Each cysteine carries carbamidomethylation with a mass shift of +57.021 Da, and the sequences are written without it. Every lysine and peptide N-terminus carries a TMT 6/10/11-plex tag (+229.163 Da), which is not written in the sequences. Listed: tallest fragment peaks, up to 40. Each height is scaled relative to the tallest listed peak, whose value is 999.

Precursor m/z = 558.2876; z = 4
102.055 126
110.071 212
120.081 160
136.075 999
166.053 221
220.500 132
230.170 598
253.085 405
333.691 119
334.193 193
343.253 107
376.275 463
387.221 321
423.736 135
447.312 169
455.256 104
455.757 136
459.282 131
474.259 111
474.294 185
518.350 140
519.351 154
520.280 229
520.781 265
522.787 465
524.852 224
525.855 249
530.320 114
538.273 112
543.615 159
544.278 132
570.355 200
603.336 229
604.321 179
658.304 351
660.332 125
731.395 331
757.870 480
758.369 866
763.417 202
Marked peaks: 102.055: immonium E, 110.071: immonium H, 120.081: immonium F, 136.075: immonium Y, 230.170: whole tag, 343.253: b1+, 376.275: y1+, 423.736: y5++, 474.259: y6++, 474.294: b2+, 522.787: y7++, 570.355: y3+, 603.336: b3+, 604.321: y8++, 660.332: y9-NH3++, 731.395: b4+
Peptide call: LMEQYEYPTFEGHK (prob. 99%)
Formula: C97[13C]8H154N20[15N]2O29S
Monoisotopic mass: 2229.1182 Da
Precursor error: +1.4 ppm
Backbone bonds with an ion: 10 of 13
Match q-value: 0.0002
Taxon: Oceanidesulfovibrio marinus
Stretches of unproven order: Y5-E6, F10-E11, G12-H13

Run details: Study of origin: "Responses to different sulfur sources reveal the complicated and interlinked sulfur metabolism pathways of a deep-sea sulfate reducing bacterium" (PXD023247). The sample comes from Oceanidesulfovibrio marinus. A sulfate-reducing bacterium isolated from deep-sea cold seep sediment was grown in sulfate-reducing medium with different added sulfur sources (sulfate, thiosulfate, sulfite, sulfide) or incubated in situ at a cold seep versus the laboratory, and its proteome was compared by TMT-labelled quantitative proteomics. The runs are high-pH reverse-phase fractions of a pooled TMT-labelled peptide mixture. Sample conditions: run type: fraction series; strain: CS1; material: cells. Cleavage enzyme: trypsin. Peptides were fragmented with HCD and the spectra were recorded on Q Exactive Plus.